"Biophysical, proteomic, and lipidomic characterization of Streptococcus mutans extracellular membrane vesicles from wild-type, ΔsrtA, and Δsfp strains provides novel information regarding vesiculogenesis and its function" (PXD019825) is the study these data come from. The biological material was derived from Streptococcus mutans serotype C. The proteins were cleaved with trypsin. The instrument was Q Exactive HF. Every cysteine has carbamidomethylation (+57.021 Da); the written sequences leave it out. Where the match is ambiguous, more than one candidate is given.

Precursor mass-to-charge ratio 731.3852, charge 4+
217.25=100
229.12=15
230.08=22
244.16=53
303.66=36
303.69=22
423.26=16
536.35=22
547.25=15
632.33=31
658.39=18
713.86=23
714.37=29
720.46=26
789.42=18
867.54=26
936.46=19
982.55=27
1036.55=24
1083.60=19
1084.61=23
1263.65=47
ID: IKVDHLDDVLDYLNDATDFAILYLK
Certainty: 90%
Chemical formula: C135H208N30O42
Precursor mass error: +1.9 ppm
Matched intensity: 50%
Bonds covered: 9 of 24
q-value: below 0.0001
Source protein: DinB-like domain-containing protein (SMU_1615c, Q8DSY9)
Position in protein: 100-124
Species: Streptococcus mutans
Residues the ladder does not order: I1-D8, V9-D11, L13-A16, A20-I21, Y23-K25
Labelled peaks: 229.12 [LD internal]; 230.08 [ND internal]; 423.26 [y3]; 536.35 [y4]; 632.33 [b11^2]; 713.86 [b12^2]; 720.46 [y6]; 867.54 [y7]; 936.46 [b8]; 982.55 [y8]; 1083.60 [y9]; 1084.61 [y9 13C]; 1263.65 [b11]